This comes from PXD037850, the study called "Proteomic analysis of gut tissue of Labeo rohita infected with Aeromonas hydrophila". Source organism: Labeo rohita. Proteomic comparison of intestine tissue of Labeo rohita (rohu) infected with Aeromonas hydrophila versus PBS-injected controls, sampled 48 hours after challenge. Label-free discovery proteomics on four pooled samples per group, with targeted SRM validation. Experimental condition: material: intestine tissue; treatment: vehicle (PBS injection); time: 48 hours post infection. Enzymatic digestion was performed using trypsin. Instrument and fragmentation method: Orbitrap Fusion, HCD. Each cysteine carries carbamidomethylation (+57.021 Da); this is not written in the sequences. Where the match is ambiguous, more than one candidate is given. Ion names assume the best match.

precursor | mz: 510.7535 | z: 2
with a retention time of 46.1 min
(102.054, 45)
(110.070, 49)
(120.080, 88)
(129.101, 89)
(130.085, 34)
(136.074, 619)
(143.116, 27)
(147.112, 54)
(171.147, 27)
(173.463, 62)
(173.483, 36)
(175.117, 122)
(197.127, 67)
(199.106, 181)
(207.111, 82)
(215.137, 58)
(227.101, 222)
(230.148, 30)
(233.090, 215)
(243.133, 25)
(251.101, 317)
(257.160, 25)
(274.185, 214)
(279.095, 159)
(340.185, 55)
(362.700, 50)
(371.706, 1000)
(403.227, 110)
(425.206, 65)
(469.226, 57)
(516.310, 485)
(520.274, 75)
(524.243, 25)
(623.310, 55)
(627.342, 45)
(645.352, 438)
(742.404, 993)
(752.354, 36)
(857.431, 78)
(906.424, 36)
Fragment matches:
371.706  y(6) 2+
742.404  y(6)
136.074  Y immonium
516.310  y(4)
645.352  y(5)
251.101  a(2)
227.101  internal PE
274.185  y(2)
199.106  internal PE-CO
279.095  b(2)
175.117  y(1)
403.227  y(3)
857.431  y(7)
215.137  internal EL-CO
469.226  internal PELE
340.185  internal PEL
362.700  y(6)-H2O 2+
102.054  E immonium
627.342  y(5)-H2O
257.160  y(2)-NH3
243.133  internal EL
Best candidate: YDPELEVR, confident, 99%
Mods: none
Chemical formula: C45H69N11O16
Explained intensity: 82%
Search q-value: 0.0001
Further peaks fit a co-eluting peptide: LGPEVDAYR/2 at m/z 510.26, with y(4) 524.243, y(5) 623.310, y(6) 752.354, y(8) 906.424